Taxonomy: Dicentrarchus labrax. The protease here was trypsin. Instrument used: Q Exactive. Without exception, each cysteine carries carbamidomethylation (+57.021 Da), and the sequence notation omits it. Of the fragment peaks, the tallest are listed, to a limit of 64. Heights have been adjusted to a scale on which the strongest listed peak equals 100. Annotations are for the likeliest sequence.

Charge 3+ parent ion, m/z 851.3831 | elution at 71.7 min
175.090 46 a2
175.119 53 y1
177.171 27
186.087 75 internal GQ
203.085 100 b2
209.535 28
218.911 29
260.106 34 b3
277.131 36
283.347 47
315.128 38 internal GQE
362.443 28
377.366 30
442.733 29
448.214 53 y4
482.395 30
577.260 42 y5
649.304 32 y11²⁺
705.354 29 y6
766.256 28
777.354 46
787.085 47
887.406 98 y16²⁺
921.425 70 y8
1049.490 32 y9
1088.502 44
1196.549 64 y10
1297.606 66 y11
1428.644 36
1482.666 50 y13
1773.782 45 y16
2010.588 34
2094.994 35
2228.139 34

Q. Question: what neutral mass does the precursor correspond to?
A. By the relation M = (m/z − 1.00728) × 3, M is 2551.127 Da.

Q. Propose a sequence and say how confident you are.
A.
- MAGQEYVGFSNATFQSEKETGDR (confidence 99%)

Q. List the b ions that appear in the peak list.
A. b2 and b3.